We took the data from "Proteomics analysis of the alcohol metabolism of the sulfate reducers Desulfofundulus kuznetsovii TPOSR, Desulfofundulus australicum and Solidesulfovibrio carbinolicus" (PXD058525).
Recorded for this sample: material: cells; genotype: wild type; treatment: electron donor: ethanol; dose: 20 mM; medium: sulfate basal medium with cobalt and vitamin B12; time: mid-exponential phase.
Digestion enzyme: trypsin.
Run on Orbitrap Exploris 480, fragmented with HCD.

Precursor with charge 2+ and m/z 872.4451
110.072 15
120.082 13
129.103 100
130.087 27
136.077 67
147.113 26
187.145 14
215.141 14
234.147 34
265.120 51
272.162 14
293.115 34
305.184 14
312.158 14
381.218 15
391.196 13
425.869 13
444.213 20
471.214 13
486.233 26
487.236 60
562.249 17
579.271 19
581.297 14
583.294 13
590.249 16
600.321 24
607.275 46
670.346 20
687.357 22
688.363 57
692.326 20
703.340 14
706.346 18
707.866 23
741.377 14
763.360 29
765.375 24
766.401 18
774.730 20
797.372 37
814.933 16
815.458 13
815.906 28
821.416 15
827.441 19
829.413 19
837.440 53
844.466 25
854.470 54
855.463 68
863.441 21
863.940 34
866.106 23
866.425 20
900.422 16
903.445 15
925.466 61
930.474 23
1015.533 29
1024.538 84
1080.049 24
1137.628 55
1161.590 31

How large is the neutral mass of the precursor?
1742.876 Da. Working: subtract the proton mass 1.00728 from the m/z, then multiply by 2.

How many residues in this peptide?
15 residues.

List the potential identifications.
LTDNYIVKTDEAFSK
Match probability: 0.99

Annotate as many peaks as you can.
y1+ 147.113, y2+ 234.147, y3+ 381.218, y5+ 581.297, y7+ 797.372, y8+ 925.466, y9+ 1024.538, y10+ 1137.628, y12++ 707.866, y13++ 765.375, y14++ 815.906, b2+ 215.141, b4+ 444.213, b5+ 607.275, y1-H2O+ 129.103, y1-NH3+ 130.087, b3-H2O+ 312.158, b5-NH3+ 590.249, b6-NH3+ 703.340, a2+ 187.145, p-H2O++ 863.441, p-NH3++ 863.940, immonium F 120.082, immonium Y 136.077

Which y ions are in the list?
y1, y2, y3, y5, y7, y8, y9, y10, y12, y13 and y14.

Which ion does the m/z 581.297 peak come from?
m/z 581.297 is labelled y5+, which refers to the last 5 residues (EAFSK), charge 1+.

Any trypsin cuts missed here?
Missed sites: 1, after K8.